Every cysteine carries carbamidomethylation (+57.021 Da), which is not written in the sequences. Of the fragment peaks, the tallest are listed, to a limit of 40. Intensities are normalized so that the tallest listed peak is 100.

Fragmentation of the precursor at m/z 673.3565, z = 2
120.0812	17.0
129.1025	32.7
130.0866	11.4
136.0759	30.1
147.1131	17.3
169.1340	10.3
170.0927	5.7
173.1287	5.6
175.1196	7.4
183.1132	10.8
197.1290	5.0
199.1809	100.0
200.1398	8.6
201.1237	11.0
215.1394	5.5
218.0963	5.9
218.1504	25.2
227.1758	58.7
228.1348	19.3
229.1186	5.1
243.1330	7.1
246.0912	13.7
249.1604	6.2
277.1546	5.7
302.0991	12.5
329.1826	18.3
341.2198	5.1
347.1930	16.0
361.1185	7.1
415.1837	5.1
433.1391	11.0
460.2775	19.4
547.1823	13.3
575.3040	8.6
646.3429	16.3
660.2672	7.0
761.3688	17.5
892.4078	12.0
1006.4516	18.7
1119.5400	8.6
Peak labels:
  147.1131 y1 +K
  218.1504 y2 +A
  347.1930 y3 +E
  460.2775 y4 +I
  575.3040 y5 +D
  646.3429 y6 +A
  761.3688 y7 +D
  892.4078 y8 +M
  1006.4516 y9 +N
  1119.5400 y10 +I
  227.1758 b2 +LL
  129.1025 y1-H2O
  130.0866 y1-NH3
  200.1398 y2-H2O
  201.1237 y2-NH3
  329.1826 y3-H2O
  199.1809 a2
  215.1394 IE-CO internal
  218.0963 NM-CO internal
  228.1348 IN internal
  229.1186 DI internal
  243.1330 IE internal
  246.0912 NM internal
  302.0991 DAD internal
  341.2198 LIN internal
  361.1185 NMD internal
  415.1837 DADI internal
  433.1391 MDAD internal
Likeliest peptide: LLINMDADIEAK
Confidence: 99%
Lower-ranked matches: none
Chemical formula: C58H100N14O20S
Calculated monoisotopic mass: 1344.6959 Da
Error: +1.9 ppm
Intensity explained: 80%
Bond coverage: 10 of 11
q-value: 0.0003
Protein: Ankyrin repeat protein (TDE_2693, Q73J83)
Taxon: Treponema denticola
Neutral mass: 1344.698 Da
Stretches of unproven order: none

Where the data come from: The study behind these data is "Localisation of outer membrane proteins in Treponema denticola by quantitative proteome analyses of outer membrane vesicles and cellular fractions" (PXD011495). Species sampled: Treponema denticola ATCC 35405. Sample conditions: strain: ATCC 35405. The protein sample was treated with trypsin for digestion. The spectra come from Q Exactive, and fragmentation was by HCD.